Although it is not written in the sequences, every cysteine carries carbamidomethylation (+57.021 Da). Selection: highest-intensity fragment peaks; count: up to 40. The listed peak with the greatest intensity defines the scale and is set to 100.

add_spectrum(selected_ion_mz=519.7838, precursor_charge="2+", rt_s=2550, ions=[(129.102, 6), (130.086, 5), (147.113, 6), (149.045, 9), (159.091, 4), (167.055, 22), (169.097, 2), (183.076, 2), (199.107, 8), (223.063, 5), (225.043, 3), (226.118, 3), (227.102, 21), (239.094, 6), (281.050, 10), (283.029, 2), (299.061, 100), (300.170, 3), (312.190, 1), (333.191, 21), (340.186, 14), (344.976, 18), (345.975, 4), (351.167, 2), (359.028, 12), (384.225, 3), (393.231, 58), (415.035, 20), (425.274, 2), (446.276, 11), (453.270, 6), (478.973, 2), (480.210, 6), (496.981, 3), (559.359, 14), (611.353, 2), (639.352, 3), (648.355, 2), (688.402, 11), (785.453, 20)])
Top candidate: (-17.03)-QAAPEIIWK, 0.99
Precursor error: -1.5 ppm; Explained intensity: 43%; Protein's organism: Homo sapiens
Assignments: 129.102 y1-H2O | 130.086 y1-NH3 | 147.113 y1 | 159.091 imm(W) | 183.076 b2 | 226.118 a3 | 333.191 y2 | 340.186 internal PEI | 351.167 b4 | 384.225 y6-H2O^2 | 393.231 y6^2 | 446.276 y3 | 453.270 internal PEII | 480.210 b5 | 559.359 y4 | 639.352 internal PEIIW | 688.402 y5 | 785.453 y6

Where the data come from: Species of origin: Homo sapiens. Proteolysis: trypsin. How were the ions fragmented? By HCD.